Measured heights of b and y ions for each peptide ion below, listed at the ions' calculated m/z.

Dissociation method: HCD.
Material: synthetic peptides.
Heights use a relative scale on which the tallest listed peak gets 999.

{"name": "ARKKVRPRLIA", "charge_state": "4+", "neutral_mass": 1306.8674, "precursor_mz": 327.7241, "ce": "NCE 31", "MZ": [228.146, 247.173, 318.219, 331.558, 356.240, 369.252, 412.777, 412.951, 476.824, 496.833, 569.377], "ab": [171, 64, 79, 999, 165, 304, 541, 188, 191, 141, 193], "ion": ["b(2)", "b(6)(3+)", "y(8)(3+)", "b(8)(3+)", "b(3)", "b(9)(3+)", "y(7)(2+)", "y(10)(3+)", "y(8)(2+)", "b(8)(2+)", "y(5)"]}

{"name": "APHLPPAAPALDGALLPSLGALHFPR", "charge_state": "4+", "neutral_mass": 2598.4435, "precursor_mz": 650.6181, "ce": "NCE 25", "MZ": [169.097, 175.119, 258.650, 272.172, 278.653, 306.156, 307.176, 335.195, 342.695, 365.542, 370.714, 378.214, 399.224, 403.236, 419.240, 426.740, 455.767, 462.259, 483.617, 499.283, 516.293, 518.801, 521.960, 547.809, 556.299, 559.654, 576.314, 604.351, 613.346, 615.684, 639.363, 640.343, 660.893, 669.383, 684.383, 696.411, 696.885, 724.922, 727.744, 740.420, 753.427, 755.420, 782.436, 797.442, 838.978, 852.473, 874.496, 910.526, 923.023, 923.510, 958.541, 997.558, 1036.594, 1094.611, 1151.621, 1207.695, 1279.679, 1320.779], "ab": [122, 5, 3, 61, 10, 18, 16, 5, 86, 21, 5, 163, 20, 10, 204, 357, 20, 435, 2, 22, 38, 255, 2, 919, 53, 43, 184, 427, 17, 999, 71, 217, 270, 16, 120, 86, 137, 317, 21, 11, 39, 527, 374, 50, 125, 5, 60, 10, 97, 215, 3, 11, 14, 159, 5, 15, 9, 3], "ion": ["b(2)", "y(1)", "b(5)(2+)", "y(2)", "y(4)(2+)", "b(3)", "b(6)(2+)", "y(5)(2+)", "b(7)(2+)", "y(10)(3+)", "y(6)(2+)", "b(8)(2+)", "y(7)(2+)", "y(11)(3+)", "y(3)", "b(9)(2+)", "y(8)(2+)", "b(10)(2+)", "y(14)(3+)", "y(9)(2+)", "b(5)", "b(11)(2+)", "y(15)(3+)", "y(10)(2+)", "y(4)", "y(16)(3+)", "b(12)(2+)", "y(11)(2+)", "b(6)", "y(18)(3+)", "y(19)(3+)", "b(14)(2+)", "y(12)(2+)", "y(5)", "b(7)", "y(13)(2+)", "b(15)(2+)", "y(14)(2+)", "y(22)(3+)", "y(6)", "b(16)(2+)", "b(8)", "y(15)(2+)", "y(7)", "y(16)(2+)", "b(9)", "y(17)(2+)", "y(8)", "y(18)(2+)", "b(10)", "y(19)(2+)", "y(9)", "b(11)", "y(10)", "b(12)", "y(11)", "b(14)", "y(12)"]}

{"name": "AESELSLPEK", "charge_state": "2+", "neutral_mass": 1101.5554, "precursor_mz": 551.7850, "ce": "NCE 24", "MZ": [147.113, 201.087, 276.155, 288.119, 343.708, 373.208, 408.229, 417.162, 451.745, 486.292, 516.266, 530.246, 573.324, 617.278, 686.408, 730.362, 815.451, 827.415, 902.483, 956.457, 1031.526], "ab": [46, 956, 21, 130, 8, 538, 3, 102, 170, 162, 47, 77, 454, 39, 346, 31, 146, 2, 999, 6, 21], "ion": ["y(1)", "b(2)", "y(2)", "b(3)", "y(6)(2+)", "y(3)", "y(7)(2+)", "b(4)", "y(8)(2+)", "y(4)", "y(9)(2+)", "b(5)", "y(5)", "b(6)", "y(6)", "b(7)", "y(7)", "b(8)", "y(8)", "b(9)", "y(9)"]}

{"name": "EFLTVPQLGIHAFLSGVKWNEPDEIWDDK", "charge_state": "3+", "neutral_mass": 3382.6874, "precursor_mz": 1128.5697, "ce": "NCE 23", "MZ": [147.113, 262.140, 277.118, 377.167, 390.202, 491.250, 563.246, 590.318, 676.330, 787.860, 805.373, 928.514, 985.535, 1017.452, 1039.497, 1119.607, 1143.545, 1146.495, 1184.128, 1200.087, 1228.598, 1235.678, 1260.538, 1285.140, 1290.168, 1349.169, 1397.695, 1446.617, 1447.230, 1497.753, 1554.295, 1561.785, 1574.712, 1619.298], "ab": [11, 29, 92, 10, 53, 89, 30, 70, 10, 12, 33, 7, 6, 49, 10, 26, 30, 9, 8, 13, 68, 10, 18, 16, 6, 18, 999, 19, 59, 64, 18, 6, 16, 7], "ion": ["y(1)", "y(2)", "b(2)", "y(3)", "b(3)", "b(4)", "y(4)", "b(5)", "y(5)", "y(12)(2+)", "y(6)", "b(8)", "b(9)", "y(8)", "y(17)(2+)", "b(20)(2+)", "y(19)(2+)", "y(9)", "b(21)(2+)", "y(20)(2+)", "y(21)(2+)", "b(11)", "y(10)", "y(22)(2+)", "b(23)(2+)", "y(23)(2+)", "y(24)(2+)", "y(11)", "y(25)(2+)", "y(26)(2+)", "y(27)(2+)", "b(27)(2+)", "y(12)", "b(28)(2+)"]}

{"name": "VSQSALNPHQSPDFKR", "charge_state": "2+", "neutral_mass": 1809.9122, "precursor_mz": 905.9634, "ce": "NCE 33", "MZ": [175.119, 187.108, 303.214, 315.166, 402.198, 450.282, 473.235, 507.759, 556.286, 565.309, 575.286, 586.320, 613.307, 662.362, 669.849, 700.362, 705.368, 748.884, 749.394, 797.415, 812.913, 856.429, 877.453, 934.474, 1014.512, 1062.533, 1111.564, 1149.565, 1225.607, 1338.691, 1361.644, 1409.728, 1496.760, 1508.713, 1636.808], "ab": [260, 23, 44, 40, 61, 323, 115, 100, 142, 21, 12, 70, 48, 200, 60, 89, 55, 80, 420, 13, 51, 109, 226, 63, 122, 102, 999, 52, 322, 122, 38, 51, 58, 10, 27], "ion": ["y(1)", "b(2)", "y(2)", "b(3)", "b(4)", "y(3)", "b(5)", "y(8)(2+)", "y(9)(2+)", "y(4)", "b(11)(2+)", "b(6)", "y(10)(2+)", "y(5)", "y(11)(2+)", "b(7)", "y(12)(2+)", "y(13)(2+)", "y(6)", "b(8)", "y(14)(2+)", "y(15)(2+)", "y(7)", "b(9)", "y(8)", "b(10)", "y(9)", "b(11)", "y(10)", "y(11)", "b(13)", "y(12)", "y(13)", "b(14)", "b(15)"]}

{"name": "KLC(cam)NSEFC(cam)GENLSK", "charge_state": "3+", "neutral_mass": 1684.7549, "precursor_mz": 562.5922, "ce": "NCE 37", "MZ": [147.113, 234.145, 347.229, 404.187, 461.272, 590.314, 603.292, 647.336, 732.334, 807.367, 879.403, 954.435], "ab": [483, 479, 204, 114, 194, 114, 212, 999, 533, 599, 248, 236], "ion": ["y(1)", "y(2)", "y(3)", "y(7)(2+)", "y(4)", "y(5)", "b(5)", "y(6)", "b(6)", "y(7)", "b(7)", "y(8)"]}

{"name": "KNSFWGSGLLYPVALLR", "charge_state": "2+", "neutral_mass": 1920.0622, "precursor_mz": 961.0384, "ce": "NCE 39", "MZ": [175.119, 243.145, 288.203, 330.177, 401.287, 472.324, 477.246, 668.445, 831.509, 944.593, 977.484, 1057.677, 1090.568, 1114.698, 1201.730, 1258.752, 1444.831, 1591.900, 1678.932, 1792.974], "ab": [752, 203, 129, 153, 66, 119, 59, 633, 357, 330, 57, 111, 52, 302, 320, 999, 659, 140, 210, 46], "ion": ["y(1)", "b(2)", "y(2)", "b(3)", "y(3)", "y(4)", "b(4)", "y(6)", "y(7)", "y(8)", "b(9)", "y(9)", "b(10)", "y(10)", "y(11)", "y(12)", "y(13)", "y(14)", "y(15)", "y(16)"]}

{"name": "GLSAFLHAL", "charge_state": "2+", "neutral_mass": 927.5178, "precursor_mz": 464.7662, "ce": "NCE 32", "MZ": [132.102, 171.113, 203.139, 258.145, 300.679, 340.198, 399.219, 453.282, 600.350, 671.388, 758.420], "ab": [73, 549, 75, 151, 41, 999, 95, 270, 424, 213, 508], "ion": ["y(1)", "b(2)", "y(2)", "b(3)", "y(5)(2+)", "y(3)", "b(8)(2+)", "y(4)", "y(5)", "y(6)", "y(7)"]}

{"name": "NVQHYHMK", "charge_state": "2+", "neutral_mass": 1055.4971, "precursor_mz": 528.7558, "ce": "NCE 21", "MZ": [147.113, 214.119, 278.153, 342.177, 390.183, 415.212, 422.200, 455.703, 471.734, 479.236, 578.276, 642.299, 715.334, 779.358, 843.393, 910.399], "ab": [280, 552, 477, 210, 63, 259, 491, 262, 340, 192, 304, 187, 687, 483, 999, 365], "ion": ["y(1)", "b(2)", "y(2)", "b(3)", "b(6)(2+)", "y(3)", "y(6)(2+)", "b(7)(2+)", "y(7)(2+)", "b(4)", "y(4)", "b(5)", "y(5)", "b(6)", "y(6)", "b(7)"]}

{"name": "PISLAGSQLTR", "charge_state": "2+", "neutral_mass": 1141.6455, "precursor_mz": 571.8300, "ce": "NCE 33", "MZ": [175.119, 211.144, 276.167, 298.176, 389.251, 411.260, 423.246, 482.297, 517.309, 539.319, 604.341, 661.363, 732.400, 845.484, 932.516, 1045.600], "ab": [75, 400, 30, 304, 34, 59, 9, 34, 24, 8, 62, 400, 432, 193, 999, 119], "ion": ["y(1)", "b(2)", "y(2)", "b(3)", "y(3)", "b(4)", "y(8)(2+)", "b(5)", "y(4)", "b(6)", "y(5)", "y(6)", "y(7)", "y(8)", "y(9)", "y(10)"]}

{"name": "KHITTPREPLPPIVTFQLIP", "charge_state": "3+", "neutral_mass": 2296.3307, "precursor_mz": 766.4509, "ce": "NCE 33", "MZ": [116.071, 229.155, 266.161, 379.245, 581.341, 587.341, 635.867, 684.393, 740.935, 790.470, 840.993, 914.528, 978.557, 1035.099, 1173.674], "ab": [790, 210, 132, 71, 94, 246, 274, 130, 975, 999, 779, 479, 804, 314, 230], "ion": ["y(1)", "y(2)", "b(2)", "b(3)", "b(5)", "b(10)(2+)", "b(11)(2+)", "b(12)(2+)", "b(13)(2+)", "b(14)(2+)", "b(15)(2+)", "b(16)(2+)", "b(17)(2+)", "b(18)(2+)", "b(10)"]}

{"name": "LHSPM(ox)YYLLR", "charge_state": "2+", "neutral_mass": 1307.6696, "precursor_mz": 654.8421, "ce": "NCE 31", "MZ": [175.119, 251.150, 288.203, 338.182, 401.287, 437.728, 486.255, 529.771, 564.350, 598.300, 727.414, 874.449, 971.502, 1058.534], "ab": [88, 999, 15, 380, 14, 15, 88, 33, 35, 167, 57, 22, 489, 538], "ion": ["y(1)", "b(2)", "y(2)", "b(3)", "y(3)", "y(6)(2+)", "y(7)(2+)", "y(8)(2+)", "y(4)", "y(9)(2+)", "y(5)", "y(6)", "y(7)", "y(8)"]}

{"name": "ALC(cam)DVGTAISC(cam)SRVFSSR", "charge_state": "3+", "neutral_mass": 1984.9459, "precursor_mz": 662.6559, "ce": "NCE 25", "MZ": [175.119, 185.128, 345.159, 460.186, 543.261, 559.254, 599.803, 616.276, 635.322, 685.846, 714.357, 717.324, 763.891, 821.404, 901.420], "ab": [12, 115, 83, 88, 70, 92, 95, 12, 121, 117, 999, 15, 333, 564, 743], "ion": ["y(1)", "b(2)", "b(3)", "b(4)", "y(9)(2+)", "b(5)", "y(10)(2+)", "b(6)", "y(11)(2+)", "y(12)(2+)", "y(13)(2+)", "b(7)", "y(14)(2+)", "y(15)(2+)", "y(16)(2+)"]}